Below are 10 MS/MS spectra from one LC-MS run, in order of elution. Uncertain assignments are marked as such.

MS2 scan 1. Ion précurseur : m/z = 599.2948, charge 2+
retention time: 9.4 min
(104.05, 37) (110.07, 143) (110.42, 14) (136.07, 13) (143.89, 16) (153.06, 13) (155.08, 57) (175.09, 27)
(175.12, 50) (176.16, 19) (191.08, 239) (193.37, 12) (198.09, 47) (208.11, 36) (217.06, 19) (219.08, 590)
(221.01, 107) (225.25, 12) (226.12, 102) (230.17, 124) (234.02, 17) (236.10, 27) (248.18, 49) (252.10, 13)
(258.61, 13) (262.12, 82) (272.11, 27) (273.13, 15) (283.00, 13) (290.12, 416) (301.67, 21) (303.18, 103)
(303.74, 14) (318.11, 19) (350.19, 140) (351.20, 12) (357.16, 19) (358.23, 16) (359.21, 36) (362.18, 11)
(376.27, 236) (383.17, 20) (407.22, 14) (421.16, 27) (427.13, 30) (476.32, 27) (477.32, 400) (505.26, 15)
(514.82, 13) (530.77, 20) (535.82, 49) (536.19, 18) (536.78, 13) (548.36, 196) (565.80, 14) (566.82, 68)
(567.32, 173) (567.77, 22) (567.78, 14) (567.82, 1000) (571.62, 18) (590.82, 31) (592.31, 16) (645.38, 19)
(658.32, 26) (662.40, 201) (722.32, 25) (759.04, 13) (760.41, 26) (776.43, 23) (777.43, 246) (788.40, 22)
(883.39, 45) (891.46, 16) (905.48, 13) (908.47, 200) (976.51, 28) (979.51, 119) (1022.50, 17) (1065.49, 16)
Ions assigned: y1 +K(tmt) (376.27), y2 +T (477.32), y3 +A (548.36), y4 +N (662.40), y5 +D (777.43), y6 +M (908.47), y7 +A (979.51), b2 +M(ox)A (219.08), b3 +A (290.12), b4 +M (421.16), b5 +D (536.19), y4-17 (645.38), y5-17 (760.41), b2-64 (155.08), b3-64 (226.12), b3-18 (272.11), b4-64 (357.16), a2 (191.08), a3 (262.12), internal-AMD (318.11), imm(M) (104.05), cleaved tag (230.17)
Best candidate: M(ox)AAMDNATK(tmt) (99%)
Mods: oxidation on M1 and a TMT 6/10/11-plex tag on K9; Protein: ATP synthase gamma chain (atpG, A0A6P1ZK43)

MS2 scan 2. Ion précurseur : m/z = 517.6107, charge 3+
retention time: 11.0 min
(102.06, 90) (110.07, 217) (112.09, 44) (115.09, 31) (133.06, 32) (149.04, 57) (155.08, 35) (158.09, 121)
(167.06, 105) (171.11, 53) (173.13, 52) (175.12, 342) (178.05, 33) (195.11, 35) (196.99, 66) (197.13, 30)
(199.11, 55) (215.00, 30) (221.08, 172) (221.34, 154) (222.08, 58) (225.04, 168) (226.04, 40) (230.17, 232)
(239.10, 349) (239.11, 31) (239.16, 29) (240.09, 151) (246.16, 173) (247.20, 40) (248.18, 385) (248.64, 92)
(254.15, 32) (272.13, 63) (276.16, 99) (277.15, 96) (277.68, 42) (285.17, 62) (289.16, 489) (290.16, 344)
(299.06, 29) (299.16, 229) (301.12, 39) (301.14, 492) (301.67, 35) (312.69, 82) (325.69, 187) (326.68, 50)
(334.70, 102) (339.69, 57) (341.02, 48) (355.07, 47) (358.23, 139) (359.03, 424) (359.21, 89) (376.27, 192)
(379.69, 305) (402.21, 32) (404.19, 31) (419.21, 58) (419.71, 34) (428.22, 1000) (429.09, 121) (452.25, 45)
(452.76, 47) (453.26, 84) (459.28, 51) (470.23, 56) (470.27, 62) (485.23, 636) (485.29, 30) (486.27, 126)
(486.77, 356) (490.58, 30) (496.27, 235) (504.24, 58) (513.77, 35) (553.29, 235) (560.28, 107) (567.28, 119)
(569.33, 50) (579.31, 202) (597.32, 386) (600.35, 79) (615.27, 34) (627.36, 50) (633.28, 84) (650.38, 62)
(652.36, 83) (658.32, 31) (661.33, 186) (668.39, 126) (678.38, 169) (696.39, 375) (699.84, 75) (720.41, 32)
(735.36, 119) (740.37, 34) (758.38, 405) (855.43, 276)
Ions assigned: y1 +R (175.12), y2 +N (289.16), y3 +N(deam) (404.19), y5 +GV (560.28), y6 +T (661.33), y7 +P (758.38), y7^2+ (379.69), y8 +P (855.43), y8^2+ (428.22), b1 +(tmt)-E (359.21), b2 +H (496.27), b2^2+ (248.64), b3 +T (597.32), b3^2+ (299.16), b4 +V (696.39), y1-17 (158.09), y2-17 (272.13), y7-18 (740.37), y8-18^2+ (419.21), y8-17^2+ (419.71), b3-18 (579.31), b3-18^2+ (290.16), b4-18 (678.38), b4-18^2+ (339.69), a3 (569.33), a4 (668.39), internal-PT-28 (171.11), internal-PP (195.11), internal-VP (197.13), internal-PT (199.11), internal-PPTGV (452.25), internal-PTGVN(deam) (470.23), internal-PPTGVN(deam) (567.28), imm(E) (102.06), imm(H) (110.07), imm(R-17) (112.09), cleaved tag (230.17)
Best candidate: (tmt)-EHTVPPTGVN(deam)NR (99%)
Mods: a TMT 6/10/11-plex tag on the N-terminus and deamidation on N10

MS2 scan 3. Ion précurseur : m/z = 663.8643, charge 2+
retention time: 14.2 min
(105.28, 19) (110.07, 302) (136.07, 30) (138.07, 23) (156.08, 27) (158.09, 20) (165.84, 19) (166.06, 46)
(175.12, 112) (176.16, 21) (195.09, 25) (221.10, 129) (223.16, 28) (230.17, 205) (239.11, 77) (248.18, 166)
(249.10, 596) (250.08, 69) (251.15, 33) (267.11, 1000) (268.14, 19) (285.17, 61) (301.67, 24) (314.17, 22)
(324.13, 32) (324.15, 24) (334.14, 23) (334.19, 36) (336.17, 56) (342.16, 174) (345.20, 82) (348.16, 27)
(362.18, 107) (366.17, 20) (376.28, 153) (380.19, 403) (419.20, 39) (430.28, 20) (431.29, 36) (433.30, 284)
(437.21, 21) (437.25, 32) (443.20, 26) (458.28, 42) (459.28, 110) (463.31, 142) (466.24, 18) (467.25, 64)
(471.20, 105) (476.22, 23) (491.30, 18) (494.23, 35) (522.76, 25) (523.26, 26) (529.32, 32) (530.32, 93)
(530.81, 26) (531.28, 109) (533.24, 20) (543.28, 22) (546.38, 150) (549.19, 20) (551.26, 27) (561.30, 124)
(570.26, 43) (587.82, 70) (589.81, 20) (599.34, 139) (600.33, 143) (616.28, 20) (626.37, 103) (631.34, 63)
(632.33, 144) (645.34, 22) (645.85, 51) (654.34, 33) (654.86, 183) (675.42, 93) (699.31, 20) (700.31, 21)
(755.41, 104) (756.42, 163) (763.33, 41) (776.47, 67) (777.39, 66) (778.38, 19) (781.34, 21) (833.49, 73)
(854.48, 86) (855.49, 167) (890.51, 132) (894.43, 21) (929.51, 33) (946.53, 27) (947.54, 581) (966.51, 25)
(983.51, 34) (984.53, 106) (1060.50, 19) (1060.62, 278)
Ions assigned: y1 +K(tmt) (376.28), y2 +G (433.30), y3 +L (546.38), y4 +E (675.42), y5 +T (776.47), y6 +G (833.49), y7 +G (890.51), y8 +G (947.54), y9 +I (1060.62), y9^2+ (530.81), y10^2+ +H (599.34), b2 +EH (267.11), b3 +I (380.19), b4 +G (437.21), b5 +G (494.23), b6 +G (551.26), b8 +TE (781.34), b9 +L (894.43), y7-17^2+ (437.25), b2-18 (249.10), b3-18 (362.18), b4-18 (419.20), b6-18 (533.24), b8-18 (763.33), a2 (239.11), a5 (466.24), a6 (523.26), precursor-18^2+ (654.86), internal-HI-28 (223.16), internal-HI (251.15), imm(H) (110.07), cleaved tag (230.17)
Best candidate: EHIGGGTELGK(tmt) (99%)
Mods: a TMT 6/10/11-plex tag on K11; Protein: Adenylate kinase (adk, A0A6P1ZIH6)

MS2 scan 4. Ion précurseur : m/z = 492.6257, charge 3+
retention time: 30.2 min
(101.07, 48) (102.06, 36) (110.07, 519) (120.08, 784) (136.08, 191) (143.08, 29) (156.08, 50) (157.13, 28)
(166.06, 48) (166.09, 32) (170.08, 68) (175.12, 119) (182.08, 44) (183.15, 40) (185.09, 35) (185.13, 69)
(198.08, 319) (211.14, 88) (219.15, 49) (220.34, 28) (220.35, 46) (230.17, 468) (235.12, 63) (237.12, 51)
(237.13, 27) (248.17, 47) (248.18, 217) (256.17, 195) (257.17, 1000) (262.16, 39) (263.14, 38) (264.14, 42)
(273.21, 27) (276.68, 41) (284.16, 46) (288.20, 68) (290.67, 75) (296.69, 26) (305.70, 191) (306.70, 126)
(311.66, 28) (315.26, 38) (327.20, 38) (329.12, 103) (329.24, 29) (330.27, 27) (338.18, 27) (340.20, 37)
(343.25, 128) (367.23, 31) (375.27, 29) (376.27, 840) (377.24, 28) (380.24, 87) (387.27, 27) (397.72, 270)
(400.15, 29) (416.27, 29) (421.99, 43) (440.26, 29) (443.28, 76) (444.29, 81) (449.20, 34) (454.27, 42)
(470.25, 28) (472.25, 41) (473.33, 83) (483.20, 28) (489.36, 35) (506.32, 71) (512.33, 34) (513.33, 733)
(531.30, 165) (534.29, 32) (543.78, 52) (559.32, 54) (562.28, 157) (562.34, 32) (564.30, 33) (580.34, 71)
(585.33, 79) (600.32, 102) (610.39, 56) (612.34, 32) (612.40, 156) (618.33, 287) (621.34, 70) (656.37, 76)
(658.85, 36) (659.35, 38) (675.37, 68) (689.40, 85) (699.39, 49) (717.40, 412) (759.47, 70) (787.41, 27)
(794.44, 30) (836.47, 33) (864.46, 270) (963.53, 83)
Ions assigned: y1 +K(tmt) (376.27), y2 +H (513.33), y2^2+ (257.17), y3 +V (612.40), y3^2+ (306.70), y4 +F (759.47), y4^2+ (380.24), y8^2+ (580.34), b2 +(tmt)-SV (416.27), b3 +D (531.30), b4 +S (618.33), b5 +V (717.40), b6 +F (864.46), b7 +V (963.53), b4-18 (600.32), b5-18 (699.39), a5 (689.40), a6 (836.47), internal-VH (237.13), internal-DSVF (449.20), imm(H) (110.07), imm(F) (120.08), cleaved tag (230.17)
Best candidate: (tmt)-SVDSVFVHK(tmt) (99%)
Mods: a TMT 6/10/11-plex tag on the N-terminus and a TMT 6/10/11-plex tag on K9; Protein: Alkyl hydroperoxide reductase C (DQK91_16965, A0A6P1ZCI2)

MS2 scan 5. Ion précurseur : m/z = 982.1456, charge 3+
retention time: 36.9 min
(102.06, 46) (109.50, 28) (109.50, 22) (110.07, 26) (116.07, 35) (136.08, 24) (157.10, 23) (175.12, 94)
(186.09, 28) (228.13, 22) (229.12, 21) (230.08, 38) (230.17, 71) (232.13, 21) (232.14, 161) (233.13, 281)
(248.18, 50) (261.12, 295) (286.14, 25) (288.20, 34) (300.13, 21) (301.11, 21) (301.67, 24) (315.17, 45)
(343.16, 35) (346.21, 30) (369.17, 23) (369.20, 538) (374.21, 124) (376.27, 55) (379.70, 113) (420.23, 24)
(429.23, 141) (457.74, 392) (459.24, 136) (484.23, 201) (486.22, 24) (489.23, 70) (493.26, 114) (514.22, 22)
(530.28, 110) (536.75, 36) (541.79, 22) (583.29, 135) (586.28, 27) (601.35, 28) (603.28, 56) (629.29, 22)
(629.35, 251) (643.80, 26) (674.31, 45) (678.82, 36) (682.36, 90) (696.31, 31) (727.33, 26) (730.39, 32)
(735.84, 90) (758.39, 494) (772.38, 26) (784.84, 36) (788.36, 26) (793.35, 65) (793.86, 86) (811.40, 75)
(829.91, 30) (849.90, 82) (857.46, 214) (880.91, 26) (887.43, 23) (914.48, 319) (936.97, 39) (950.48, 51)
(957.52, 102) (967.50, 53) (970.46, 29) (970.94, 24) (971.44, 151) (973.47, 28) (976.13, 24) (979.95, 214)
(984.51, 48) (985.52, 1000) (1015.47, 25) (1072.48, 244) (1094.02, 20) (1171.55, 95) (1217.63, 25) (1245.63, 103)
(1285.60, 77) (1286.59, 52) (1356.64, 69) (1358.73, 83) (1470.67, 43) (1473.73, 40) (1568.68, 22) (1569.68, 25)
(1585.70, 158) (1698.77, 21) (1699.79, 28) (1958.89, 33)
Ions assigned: y1 +R (175.12), y2 +G (232.14), y3 +H (369.20), y4 +D (484.23), y5 +V (583.29), y6 +V (682.36), y7 +E (811.40), y8 +C(cam) (971.44), y8^2+ (486.22), y9 +T (1072.48), y9^2+ (536.75), y10 +V (1171.55), y10^2+ (586.28), y11 +N (1285.60), y12 +A (1356.64), y12^2+ (678.82), y13 +N (1470.67), y13^2+ (735.84), y14 +D (1585.70), y14^2+ (793.35), y15 +L (1698.77), y15^2+ (849.90), y17 +PY (1958.89), y17^2+ (979.95), y18^2+ +A (1015.47), b3 +(tmt)-GGD (459.24), b4 +A (530.28), b5 +V (629.35), b6 +E (758.39), b7 +V (857.46), b8 +G (914.48), b9 +A (985.52), b11 +PY (1245.63), b12 +L (1358.73), b13 +D (1473.73), y13-17^2+ (727.33), y14-17 (1568.68), y14-17^2+ (784.84), y17-18^2+ (970.94), b9-18 (967.50), a5 (601.35), a6 (730.39), a9 (957.52), a11 (1217.63), precursor-17^3+ (976.13), internal-VG (157.10), internal-NA (186.09), internal-VGA (228.13), internal-VE (229.12), internal-DN (230.08), internal-PY-28 (233.13), internal-PY (261.12), internal-DAV (286.14), internal-NAN (300.13), internal-DNA (301.11), internal-LDN (343.16), internal-PYL (374.21), internal-PYLD (489.23), internal-PYLDN (603.28), internal-PYLDNA (674.31), imm(E) (102.06), imm(H) (110.07), imm(Y) (136.08), cleaved tag (230.17), y14^2+ isotope (793.86), y14-17 isotope (1569.68), y15 isotope (1699.79)
Best candidate: (tmt)-GGDAVEVGAPYLDNANVTC(cam)EVVDHGR as its M+1 isotope (99%)
Mods: a TMT 6/10/11-plex tag on the N-terminus and carbamidomethylation on C19; Protein: Large ribosomal subunit protein bL21 (rplU, A0A6P1ZKK3)

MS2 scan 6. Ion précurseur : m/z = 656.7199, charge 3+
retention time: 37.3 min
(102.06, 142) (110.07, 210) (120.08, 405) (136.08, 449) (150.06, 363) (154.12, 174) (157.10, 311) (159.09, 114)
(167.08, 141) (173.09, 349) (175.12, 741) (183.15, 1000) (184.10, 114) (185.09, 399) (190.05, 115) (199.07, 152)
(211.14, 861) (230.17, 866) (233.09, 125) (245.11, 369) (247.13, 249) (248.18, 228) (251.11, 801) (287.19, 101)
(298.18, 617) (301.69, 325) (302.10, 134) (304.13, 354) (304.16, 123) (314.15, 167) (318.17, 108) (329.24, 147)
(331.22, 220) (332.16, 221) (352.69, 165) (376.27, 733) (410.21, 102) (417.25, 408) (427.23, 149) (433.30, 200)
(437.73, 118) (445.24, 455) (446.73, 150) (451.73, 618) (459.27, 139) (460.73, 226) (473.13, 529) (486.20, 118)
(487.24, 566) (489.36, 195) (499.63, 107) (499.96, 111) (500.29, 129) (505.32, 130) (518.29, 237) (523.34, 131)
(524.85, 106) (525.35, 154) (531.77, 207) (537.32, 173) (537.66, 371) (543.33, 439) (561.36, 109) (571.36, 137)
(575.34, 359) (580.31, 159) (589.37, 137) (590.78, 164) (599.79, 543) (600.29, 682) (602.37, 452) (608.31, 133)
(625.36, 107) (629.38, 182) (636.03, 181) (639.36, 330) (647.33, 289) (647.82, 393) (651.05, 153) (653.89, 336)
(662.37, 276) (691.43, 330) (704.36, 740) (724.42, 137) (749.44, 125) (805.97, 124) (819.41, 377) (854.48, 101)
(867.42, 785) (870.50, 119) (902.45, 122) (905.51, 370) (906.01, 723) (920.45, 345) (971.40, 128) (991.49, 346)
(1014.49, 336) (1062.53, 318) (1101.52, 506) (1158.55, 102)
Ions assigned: y1 +K(tmt) (376.27), y2 +F (523.34), y4 +PA (691.43), y5^2+ +K(tmt) (524.85), y6^2+ +E (589.37), y7^2+ +E (653.89), b1 +(tmt)-G (287.19), b4 +FID (662.37), b6 +EE (920.45), b7^2+ +K(tmt) (639.36), b6-18 (902.45), precursor-17^3+ (651.05), imm(E) (102.06), imm(F) (120.08), cleaved tag (230.17)
Best candidate: (tmt)-GFIDEEK(tmt)PAFK(tmt) (90%)
Mods: a TMT 6/10/11-plex tag on the N-terminus, a TMT 6/10/11-plex tag on K7 and a TMT 6/10/11-plex tag on K11; Protein: Branched-chain amino acid ABC transporter substrate-binding protein (DQK91_04950, A0A6P1ZNW6)

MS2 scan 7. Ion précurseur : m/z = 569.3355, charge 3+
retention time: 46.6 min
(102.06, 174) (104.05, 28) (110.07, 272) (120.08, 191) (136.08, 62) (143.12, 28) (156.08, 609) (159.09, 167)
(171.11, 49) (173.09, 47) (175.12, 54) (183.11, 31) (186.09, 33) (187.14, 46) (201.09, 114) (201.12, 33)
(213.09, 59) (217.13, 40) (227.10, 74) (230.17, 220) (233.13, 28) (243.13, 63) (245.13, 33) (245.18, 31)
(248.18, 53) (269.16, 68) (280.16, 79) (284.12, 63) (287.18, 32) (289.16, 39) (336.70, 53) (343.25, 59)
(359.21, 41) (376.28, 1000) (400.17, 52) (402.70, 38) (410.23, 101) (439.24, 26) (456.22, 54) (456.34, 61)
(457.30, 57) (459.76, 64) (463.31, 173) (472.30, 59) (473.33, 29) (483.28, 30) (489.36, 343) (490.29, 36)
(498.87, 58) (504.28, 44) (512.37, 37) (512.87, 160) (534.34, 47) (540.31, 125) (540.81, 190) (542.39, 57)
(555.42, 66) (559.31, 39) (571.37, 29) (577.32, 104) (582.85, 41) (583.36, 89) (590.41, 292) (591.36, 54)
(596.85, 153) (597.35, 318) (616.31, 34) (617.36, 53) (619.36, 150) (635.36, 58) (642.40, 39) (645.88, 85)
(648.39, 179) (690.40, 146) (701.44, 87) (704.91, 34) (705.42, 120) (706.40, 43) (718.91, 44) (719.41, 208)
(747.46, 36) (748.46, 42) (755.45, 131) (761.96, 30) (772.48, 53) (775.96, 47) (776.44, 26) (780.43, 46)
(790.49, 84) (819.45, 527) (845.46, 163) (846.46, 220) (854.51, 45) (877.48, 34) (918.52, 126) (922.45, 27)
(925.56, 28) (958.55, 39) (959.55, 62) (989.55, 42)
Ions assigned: y1 +K(tmt) (376.28), y2 +S (463.31), y3 +Q (591.36), y4 +G (648.39), y5 +V (747.46), y9^2+ (617.36), b1 +(tmt)-E (359.21), b2 +L (472.30), b3 +F (619.36), b5 +PE (845.46), y3-18^2+ (287.18), imm(E) (102.06), imm(F) (120.08), cleaved tag (230.17), y5 isotope (748.46), b5 isotope (846.46)
Best candidate: (tmt)-ELFPEIVGQSK(tmt) as its M+1 isotope (99%)
Mods: a TMT 6/10/11-plex tag on the N-terminus and a TMT 6/10/11-plex tag on K11; Protein: HAMP domain-containing protein (DQK91_13425, A0A6P1ZG45)

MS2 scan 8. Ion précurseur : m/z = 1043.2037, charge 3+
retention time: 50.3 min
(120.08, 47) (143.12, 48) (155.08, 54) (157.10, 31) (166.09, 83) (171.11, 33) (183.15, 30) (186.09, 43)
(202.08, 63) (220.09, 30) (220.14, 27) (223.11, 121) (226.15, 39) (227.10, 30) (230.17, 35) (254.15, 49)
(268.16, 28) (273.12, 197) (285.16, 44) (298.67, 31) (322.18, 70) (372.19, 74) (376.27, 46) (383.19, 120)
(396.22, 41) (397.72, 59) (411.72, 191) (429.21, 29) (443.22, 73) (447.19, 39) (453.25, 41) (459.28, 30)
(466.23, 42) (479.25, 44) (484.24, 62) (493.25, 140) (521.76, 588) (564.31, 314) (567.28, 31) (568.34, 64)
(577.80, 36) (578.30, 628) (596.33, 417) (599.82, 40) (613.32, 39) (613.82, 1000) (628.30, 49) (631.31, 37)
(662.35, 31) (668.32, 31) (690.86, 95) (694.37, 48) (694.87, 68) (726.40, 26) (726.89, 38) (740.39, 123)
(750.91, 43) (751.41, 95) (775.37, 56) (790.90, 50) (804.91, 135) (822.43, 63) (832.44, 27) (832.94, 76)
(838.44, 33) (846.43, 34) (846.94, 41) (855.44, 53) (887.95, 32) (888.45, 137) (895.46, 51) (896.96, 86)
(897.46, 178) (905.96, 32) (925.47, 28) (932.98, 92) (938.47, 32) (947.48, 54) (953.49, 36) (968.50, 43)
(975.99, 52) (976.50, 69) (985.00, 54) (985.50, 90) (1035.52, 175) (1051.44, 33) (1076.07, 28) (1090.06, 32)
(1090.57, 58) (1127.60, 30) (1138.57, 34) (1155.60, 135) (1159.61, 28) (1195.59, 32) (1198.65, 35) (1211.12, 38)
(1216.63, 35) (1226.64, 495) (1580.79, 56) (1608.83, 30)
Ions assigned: y1 +F (166.09), y2 +G (223.11), y3 +V (322.18), y12 (1159.61), y13 +G (1216.63), b3 +(tmt)-TAG (459.28), b4 +H (596.33), b4^2+ (298.67), b6 +PE (822.43), b6^2+ (411.72), b7 +Y (985.50), b7^2+ (493.25), b8^2+ +G (521.76), b9 +L (1155.60), b9^2+ (578.30), b10 +A (1226.64), b10^2+ (613.82), b11^2+ +P (662.35), b12^2+ +G (690.86), b13^2+ +V (740.39), b14 +E (1608.83), b14^2+ (804.91), b15^2+ +T (855.44), b16^2+ +T (905.96), b18^2+ +TG (985.00), b20^2+ +PL (1090.06), b23^2+ +GQG (1211.12), b7-18^2+ (484.24), b15-18^2+ (846.43), b16-18^2+ (896.96), b17-18^2+ (947.48), b18-18^2+ (975.99), a4 (568.34), a9 (1127.60), a10 (1198.65), internal-GL-28 (143.12), internal-PG (155.08), internal-GV (157.10), internal-GL (171.11), internal-GQ (186.09), internal-SN (202.08), internal-PE (227.10), internal-PGV (254.15), internal-GPL (268.16), internal-SNA (273.12), internal-NAV (285.16), internal-GISN (372.19), internal-PGVE (383.19), internal-PLGQ (396.22), internal-PEYG (447.19), internal-PLGQG (453.25), internal-PEYGLA (631.31), imm(F) (120.08), cleaved tag (230.17), b15-18^2+ isotope (846.94), b16-18^2+ isotope (897.46), b18-18^2+ isotope (976.50), b20^2+ isotope (1090.57)
Best candidate: (tmt)-TAGHPEYGLAPGVETTTGPLGQGISNAVGF (99%)
Mods: a TMT 6/10/11-plex tag on the N-terminus; Protein: Transketolase (tkt, A0A6P1ZK50)

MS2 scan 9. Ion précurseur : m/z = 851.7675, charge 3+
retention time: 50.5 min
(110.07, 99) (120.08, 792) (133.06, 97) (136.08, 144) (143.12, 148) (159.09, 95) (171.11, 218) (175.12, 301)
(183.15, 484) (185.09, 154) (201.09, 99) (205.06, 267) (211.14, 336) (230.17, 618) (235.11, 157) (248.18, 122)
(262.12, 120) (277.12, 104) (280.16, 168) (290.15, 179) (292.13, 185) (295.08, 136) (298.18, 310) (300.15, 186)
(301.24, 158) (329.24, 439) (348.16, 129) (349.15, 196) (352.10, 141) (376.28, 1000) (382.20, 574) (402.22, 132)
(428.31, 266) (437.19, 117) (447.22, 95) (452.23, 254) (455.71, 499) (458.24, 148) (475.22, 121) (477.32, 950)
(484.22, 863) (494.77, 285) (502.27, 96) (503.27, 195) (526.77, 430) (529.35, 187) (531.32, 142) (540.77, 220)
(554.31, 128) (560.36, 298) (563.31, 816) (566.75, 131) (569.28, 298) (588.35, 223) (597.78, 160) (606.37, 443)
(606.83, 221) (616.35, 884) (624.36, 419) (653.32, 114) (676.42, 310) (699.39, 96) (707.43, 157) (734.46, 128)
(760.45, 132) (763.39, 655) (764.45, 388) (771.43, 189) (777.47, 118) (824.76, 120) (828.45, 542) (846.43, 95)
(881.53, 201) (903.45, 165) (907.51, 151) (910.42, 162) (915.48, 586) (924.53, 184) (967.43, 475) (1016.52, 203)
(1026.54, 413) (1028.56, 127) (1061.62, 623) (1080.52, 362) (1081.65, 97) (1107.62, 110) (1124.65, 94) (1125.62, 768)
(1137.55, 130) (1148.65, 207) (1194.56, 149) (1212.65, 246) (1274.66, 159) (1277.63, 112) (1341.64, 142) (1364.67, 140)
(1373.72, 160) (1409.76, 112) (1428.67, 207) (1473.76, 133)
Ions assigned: y1 +K(tmt) (376.28), y2 +T (477.32), y3 +M(ox) (624.36), y4 +F (771.43), y5 +G (828.45), y6 +S (915.48), y6^2+ (458.24), y7 +L (1028.56), y8 +P (1125.62), y8^2+ (563.31), y9 +S (1212.65), y9^2+ (606.83), y12 +GGF (1473.76), b2 +(tmt)-GD (402.22), b3 +T (503.27), b4 +I (616.35), b6 +M(diox)M (910.42), b8 +GI (1080.52), b9 +G (1137.55), b10 +G (1194.56), b11 +F (1341.64), b12 +S (1428.67), y3-64 (560.36), y4-64 (707.43), y5-64 (764.45), y8-64 (1061.62), y8-64^2+ (531.32), y8-18^2+ (554.31), y9-64 (1148.65), y12-64 (1409.76), a4 (588.35), internal-GGF (262.12), internal-SPL-18 (280.16), internal-GFS (292.13), internal-SPL (298.18), internal-GGFS (349.15), internal-M(diox)MG (352.10), internal-PLSGF (502.27), imm(F) (120.08), cleaved tag (230.17)
Best candidate: (tmt)-GDTIM(diox)MGIGGFSPLSGFM(ox)TK(tmt) (45%); or (tmt)-GDTIMM(diox)GIGGFSPLSGFM(ox)TK(tmt) (40%)
Too few site-determining ions to place the modification firmly.
Protein: sulfate adenylyltransferase (sat, A0A6P1ZKR7)

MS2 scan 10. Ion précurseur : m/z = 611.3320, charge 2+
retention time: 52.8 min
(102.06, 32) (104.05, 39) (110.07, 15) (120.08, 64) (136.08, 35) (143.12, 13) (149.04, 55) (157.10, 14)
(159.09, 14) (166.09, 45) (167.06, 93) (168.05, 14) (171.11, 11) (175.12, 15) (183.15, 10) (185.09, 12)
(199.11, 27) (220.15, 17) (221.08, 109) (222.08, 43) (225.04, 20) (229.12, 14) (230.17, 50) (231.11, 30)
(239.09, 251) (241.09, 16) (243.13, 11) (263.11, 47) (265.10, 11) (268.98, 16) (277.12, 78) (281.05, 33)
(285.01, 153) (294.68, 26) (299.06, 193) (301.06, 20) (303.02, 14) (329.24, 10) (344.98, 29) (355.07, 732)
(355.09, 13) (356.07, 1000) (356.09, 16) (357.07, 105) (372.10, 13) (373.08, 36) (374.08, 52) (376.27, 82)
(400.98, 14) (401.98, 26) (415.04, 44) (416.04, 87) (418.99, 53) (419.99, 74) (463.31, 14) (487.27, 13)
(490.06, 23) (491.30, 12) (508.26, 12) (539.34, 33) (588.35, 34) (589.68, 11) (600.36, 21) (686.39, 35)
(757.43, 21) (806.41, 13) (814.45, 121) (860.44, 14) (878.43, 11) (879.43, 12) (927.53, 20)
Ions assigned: y1 +F (166.09), b1 +(tmt)-V (329.24), b4 +LED (686.39), b5 +A (757.43), b6 +G (814.45), b7 +I (927.53), y2-18 (277.12), imm(E) (102.06), imm(F) (120.08), cleaved tag (230.17)
Best candidate: (tmt)-VLEDAGIEF (85%)
Mods: a TMT 6/10/11-plex tag on the N-terminus

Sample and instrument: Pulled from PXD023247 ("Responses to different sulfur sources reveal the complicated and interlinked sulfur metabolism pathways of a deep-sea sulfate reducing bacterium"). Sample origin: Oceanidesulfovibrio marinus. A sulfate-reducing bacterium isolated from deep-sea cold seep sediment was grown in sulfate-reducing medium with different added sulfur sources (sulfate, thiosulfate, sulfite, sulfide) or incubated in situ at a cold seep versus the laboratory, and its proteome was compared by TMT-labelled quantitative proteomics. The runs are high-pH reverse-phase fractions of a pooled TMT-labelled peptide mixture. Cells lysed by sonication in 8 M urea; reduced, alkylated, trypsin digested; TMT labelled, pooled; high-pH reverse-phase fractionation; nanoLC-MS/MS on Q Exactive Plus, NSI positive mode, data-dependent acquisition. Protein cleavage by trypsin. Run on Q Exactive Plus, fragmented with HCD.